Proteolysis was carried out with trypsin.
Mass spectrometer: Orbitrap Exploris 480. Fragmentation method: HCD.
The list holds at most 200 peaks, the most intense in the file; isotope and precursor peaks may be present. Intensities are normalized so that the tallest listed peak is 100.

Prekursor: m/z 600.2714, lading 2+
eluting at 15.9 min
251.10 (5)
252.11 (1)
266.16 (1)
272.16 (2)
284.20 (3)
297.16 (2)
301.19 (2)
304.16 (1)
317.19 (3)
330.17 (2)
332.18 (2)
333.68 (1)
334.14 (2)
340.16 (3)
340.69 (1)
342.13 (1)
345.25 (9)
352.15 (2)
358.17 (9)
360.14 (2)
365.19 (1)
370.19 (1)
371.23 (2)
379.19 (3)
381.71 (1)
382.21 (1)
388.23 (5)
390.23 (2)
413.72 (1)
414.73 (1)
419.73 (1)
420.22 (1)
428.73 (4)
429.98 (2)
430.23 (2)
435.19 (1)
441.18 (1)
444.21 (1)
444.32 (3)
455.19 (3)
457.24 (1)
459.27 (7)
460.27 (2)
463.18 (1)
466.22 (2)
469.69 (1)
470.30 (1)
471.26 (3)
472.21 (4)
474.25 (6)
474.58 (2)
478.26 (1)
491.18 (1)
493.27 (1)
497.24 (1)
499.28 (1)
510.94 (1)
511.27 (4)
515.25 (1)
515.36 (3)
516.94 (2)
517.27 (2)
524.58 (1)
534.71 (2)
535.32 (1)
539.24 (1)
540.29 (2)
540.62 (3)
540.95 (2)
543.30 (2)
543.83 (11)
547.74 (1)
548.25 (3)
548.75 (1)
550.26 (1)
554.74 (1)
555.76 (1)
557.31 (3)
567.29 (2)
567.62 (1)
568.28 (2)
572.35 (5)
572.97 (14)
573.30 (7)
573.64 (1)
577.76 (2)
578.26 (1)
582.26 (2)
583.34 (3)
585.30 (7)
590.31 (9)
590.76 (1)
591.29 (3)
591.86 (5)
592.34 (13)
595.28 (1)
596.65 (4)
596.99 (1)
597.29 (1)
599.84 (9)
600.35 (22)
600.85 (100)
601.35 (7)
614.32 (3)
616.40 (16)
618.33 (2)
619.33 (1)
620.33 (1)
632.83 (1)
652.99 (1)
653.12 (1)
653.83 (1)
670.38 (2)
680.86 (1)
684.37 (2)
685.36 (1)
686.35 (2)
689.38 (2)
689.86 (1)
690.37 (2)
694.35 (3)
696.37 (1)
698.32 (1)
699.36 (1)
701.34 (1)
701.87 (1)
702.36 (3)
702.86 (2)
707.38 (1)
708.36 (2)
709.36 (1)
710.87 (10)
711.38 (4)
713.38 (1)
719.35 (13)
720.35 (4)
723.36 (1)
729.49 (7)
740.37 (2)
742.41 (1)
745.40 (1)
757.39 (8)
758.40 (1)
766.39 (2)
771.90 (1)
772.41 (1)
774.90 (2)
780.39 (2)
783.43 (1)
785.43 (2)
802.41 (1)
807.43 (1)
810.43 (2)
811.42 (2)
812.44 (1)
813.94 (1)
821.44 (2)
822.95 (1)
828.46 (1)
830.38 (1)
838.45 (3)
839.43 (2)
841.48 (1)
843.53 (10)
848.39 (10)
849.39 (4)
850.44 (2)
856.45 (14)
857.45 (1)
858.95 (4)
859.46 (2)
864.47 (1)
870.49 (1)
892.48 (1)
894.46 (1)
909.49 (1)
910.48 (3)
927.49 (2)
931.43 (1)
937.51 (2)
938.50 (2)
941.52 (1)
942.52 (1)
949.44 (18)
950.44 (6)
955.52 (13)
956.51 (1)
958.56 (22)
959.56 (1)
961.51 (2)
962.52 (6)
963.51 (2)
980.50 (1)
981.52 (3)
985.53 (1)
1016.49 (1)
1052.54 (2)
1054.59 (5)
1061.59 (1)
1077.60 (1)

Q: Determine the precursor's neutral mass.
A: 1198.528 Da; that is (m/z − 1.00728) times 2.

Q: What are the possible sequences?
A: SYTEEMAAAAR (0.99)

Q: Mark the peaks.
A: 949.44 = y9, 719.35 = y7, 848.39 = y8, 590.31 = y6, 459.27 = y5, 950.44 = y9+i, 251.10 = b2, 388.23 = y4, 720.35 = y7+i, 849.39 = y8+i, 317.19 = y3, 466.22 = y9-H2O(2+), 460.27 = y5+i, 352.15 = b3, 334.14 = b3-H2O, 463.18 = b4-H2O, 830.38 = y8-H2O, 931.43 = y9-H2O, 252.11 = b2+i, 701.34 = y7-H2O

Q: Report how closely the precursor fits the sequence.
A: Error in ppm: -0.5 (calculated m/z 600.2717).

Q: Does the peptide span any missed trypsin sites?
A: No, none.

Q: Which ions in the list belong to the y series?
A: y3, y4, y5, y6, y7, y8 and y9.

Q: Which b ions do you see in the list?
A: b2 and b3.